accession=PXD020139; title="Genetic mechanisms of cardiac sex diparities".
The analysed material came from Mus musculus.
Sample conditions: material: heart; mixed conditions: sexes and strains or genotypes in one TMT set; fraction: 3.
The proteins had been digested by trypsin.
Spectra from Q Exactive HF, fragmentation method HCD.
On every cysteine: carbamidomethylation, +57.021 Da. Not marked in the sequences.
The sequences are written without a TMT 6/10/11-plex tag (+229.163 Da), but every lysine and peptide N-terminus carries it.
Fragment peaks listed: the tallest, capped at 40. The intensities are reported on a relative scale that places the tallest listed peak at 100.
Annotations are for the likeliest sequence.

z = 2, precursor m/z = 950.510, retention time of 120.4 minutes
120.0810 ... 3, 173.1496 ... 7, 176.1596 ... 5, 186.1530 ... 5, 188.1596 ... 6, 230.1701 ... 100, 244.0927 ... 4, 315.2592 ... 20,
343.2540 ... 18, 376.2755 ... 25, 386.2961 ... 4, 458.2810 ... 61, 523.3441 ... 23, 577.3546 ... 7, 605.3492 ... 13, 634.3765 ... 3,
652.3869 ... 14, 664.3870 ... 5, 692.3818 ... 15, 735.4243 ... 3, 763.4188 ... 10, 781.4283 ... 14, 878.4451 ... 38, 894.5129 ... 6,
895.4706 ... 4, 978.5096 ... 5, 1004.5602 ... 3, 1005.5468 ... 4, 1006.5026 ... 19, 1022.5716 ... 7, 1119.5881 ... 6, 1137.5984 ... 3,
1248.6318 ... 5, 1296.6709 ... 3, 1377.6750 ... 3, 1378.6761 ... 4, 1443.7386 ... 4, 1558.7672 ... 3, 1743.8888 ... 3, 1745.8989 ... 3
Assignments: cleaved tag at 230.1701; b2 at 458.2810; b6 at 878.4451; y1 at 376.2755; y2 at 523.3441; a1 at 315.2592; b7 at 1006.5026; b1 at 343.2540; b4 at 692.3818; y3 at 652.3869; y4 at 781.4283; b3 at 605.3492; b5 at 763.4188; y6 at 1022.5716; a3 at 577.3546; b8 at 1119.5881; y5 at 894.5129; b9 at 1248.6318; a7 at 978.5096; a4 at 664.3870; y6-NH3 at 1005.5468; b10 isotope at 1378.6761; int DQ at 244.0927; a5 at 735.4243; b10 at 1377.6750; y7 at 1137.5984; F immonium at 120.0810; y6-H2O at 1004.5602; y3-H2O at 634.3765
Peptide call: IDFSADQIEEFK
Confidence: 0.99
Modifications: only the fixed ones; Matched intensity: 90%; Bond coverage: 11 of 11; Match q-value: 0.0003; Organism: Mus musculus; Neutral mass: 1899.005 Da